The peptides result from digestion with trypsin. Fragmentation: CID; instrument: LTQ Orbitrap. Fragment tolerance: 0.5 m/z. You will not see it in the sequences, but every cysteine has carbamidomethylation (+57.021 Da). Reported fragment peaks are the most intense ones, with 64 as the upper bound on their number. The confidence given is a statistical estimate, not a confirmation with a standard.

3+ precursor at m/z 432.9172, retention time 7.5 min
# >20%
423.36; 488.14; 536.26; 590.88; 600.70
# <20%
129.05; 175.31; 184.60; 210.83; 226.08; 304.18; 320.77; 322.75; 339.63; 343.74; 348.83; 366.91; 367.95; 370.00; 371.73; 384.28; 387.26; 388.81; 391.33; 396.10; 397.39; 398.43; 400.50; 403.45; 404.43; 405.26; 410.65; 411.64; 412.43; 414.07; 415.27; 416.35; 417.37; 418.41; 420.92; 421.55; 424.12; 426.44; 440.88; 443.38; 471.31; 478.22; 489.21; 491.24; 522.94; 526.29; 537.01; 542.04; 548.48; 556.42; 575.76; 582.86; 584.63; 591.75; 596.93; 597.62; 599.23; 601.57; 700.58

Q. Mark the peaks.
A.
| m/z | ion |
|---|---|
| 175.31 | y1 |
| 417.37 | y3 |
| 700.58 | y6 |
| 536.26 | y10(2+) |
| 600.70 | y11(2+) |
| 412.43 | b4 |
| 597.62 | b6 |
| 348.83 | b7(2+) |
| 405.26 | b8(2+) |
| 418.41 | y3 M+1 |

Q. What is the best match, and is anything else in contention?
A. PKGEGKVLAQNR (0.99)

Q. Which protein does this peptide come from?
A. SsrA-binding protein (smpB, A0A2T5INA9), residues 2 to 13.

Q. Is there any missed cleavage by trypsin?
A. Yes; the enzyme missed 2, after K2 and K6.